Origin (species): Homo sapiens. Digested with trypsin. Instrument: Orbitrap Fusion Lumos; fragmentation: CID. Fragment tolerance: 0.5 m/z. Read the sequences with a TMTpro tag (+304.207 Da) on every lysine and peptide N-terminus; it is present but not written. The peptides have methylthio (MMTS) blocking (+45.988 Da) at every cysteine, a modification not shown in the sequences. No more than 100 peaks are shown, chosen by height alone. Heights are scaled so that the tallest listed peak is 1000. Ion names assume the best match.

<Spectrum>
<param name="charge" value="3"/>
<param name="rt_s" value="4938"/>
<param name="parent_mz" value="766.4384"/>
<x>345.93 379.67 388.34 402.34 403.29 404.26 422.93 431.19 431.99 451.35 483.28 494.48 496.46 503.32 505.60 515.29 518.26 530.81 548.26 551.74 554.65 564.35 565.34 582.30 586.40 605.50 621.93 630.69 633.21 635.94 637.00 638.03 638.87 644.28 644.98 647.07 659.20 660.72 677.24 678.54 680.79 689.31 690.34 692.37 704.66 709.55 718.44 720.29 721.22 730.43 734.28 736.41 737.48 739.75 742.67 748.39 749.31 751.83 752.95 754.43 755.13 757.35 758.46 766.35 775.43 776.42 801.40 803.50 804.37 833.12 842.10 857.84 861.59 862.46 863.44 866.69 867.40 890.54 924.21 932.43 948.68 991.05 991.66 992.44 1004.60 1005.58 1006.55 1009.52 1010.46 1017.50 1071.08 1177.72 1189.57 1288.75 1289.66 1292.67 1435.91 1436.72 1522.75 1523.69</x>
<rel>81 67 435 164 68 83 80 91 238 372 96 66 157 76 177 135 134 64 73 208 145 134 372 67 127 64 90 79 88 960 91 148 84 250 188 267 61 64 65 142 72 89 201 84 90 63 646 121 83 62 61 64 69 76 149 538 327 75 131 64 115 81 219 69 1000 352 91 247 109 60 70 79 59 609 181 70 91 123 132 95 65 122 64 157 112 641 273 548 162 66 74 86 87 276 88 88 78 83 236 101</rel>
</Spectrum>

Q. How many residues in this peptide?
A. Residue count: 16.

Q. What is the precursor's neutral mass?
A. The neutral mass is 2296.293 Da, from (m/z − 1.00728) × 3.

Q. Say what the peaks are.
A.
451.35  y1+
565.34  y2+
678.54  y3+
775.43  y4+
388.34  y4++
862.46  y5+
1009.52  y6+
1292.67  y9+
647.07  y9++
704.66  y10++
748.39  y11++
690.34  b4+
803.50  b5+
890.54  b6+
1005.58  b7+
551.74  b8++
1189.57  b9+
1288.75  b10+
644.98  b10++
718.44  b11++
1522.75  b12+
867.40  b14++
924.21  b15++
548.26  y2-NH3+
758.46  y4-NH3+
638.03  y9-H2O++
586.40  b9-H2O++
635.94  b10-H2O++
709.55  b11-H2O++
752.95  b12-H2O++
801.40  b13-H2O++
776.42  y4+ isotope
863.44  y5+ isotope
1006.55  b7+ isotope
1010.46  y6+ isotope
1289.66  b10+ isotope
1523.69  b12+ isotope

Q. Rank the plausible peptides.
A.
  NSAILSDPSVFSPLNK 0.99